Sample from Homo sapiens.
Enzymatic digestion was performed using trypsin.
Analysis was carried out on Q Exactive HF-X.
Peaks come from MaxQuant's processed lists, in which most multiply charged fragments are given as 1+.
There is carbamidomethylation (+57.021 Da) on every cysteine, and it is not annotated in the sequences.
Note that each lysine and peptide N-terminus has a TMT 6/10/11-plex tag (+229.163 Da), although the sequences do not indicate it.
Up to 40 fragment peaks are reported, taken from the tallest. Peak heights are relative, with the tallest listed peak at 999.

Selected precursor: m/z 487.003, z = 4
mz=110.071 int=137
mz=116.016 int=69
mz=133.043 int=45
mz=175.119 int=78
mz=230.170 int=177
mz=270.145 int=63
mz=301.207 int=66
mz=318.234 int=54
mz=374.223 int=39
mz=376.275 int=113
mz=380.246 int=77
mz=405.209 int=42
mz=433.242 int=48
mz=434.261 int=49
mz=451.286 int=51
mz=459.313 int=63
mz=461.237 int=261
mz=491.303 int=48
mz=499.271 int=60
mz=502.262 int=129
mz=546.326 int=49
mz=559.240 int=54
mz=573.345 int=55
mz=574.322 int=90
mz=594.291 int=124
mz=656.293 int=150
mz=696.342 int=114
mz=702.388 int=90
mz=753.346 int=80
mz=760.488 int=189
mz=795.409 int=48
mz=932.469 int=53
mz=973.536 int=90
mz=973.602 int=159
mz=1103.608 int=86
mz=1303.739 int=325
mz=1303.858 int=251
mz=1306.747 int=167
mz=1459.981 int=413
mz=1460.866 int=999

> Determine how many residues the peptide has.
It contains 15 residues.

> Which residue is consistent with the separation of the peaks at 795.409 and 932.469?
Observed 137.060, residue mass 137.059, matched to histidine (H).

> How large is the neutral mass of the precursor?
1943.983 Da, from (m/z − 1.00728) × 4.

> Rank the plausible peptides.
#1 ACLPNLDHVGHPTER (confidence 0.99)

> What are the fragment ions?
m/z 175.119: y1
m/z 405.209: y3
m/z 502.262: y4
m/z 696.342: y6
m/z 795.409: y7
m/z 932.469: y8
m/z 301.207: b1
m/z 461.237: b2
m/z 574.322: b3
m/z 433.242: a2
m/z 546.326: a3
m/z 110.071: H immonium
m/z 133.043: C(cam) immonium
m/z 230.170: tag ion

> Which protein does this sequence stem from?
NADH-cytochrome b5 reductase 3 (CYB5R3, P00387), residues 283 to 297.

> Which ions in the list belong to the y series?
y1, y3, y4, y6, y7 and y8.

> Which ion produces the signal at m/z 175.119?
The annotation at m/z 175.119 is y1, which stands for the last residue (R), charge 1+.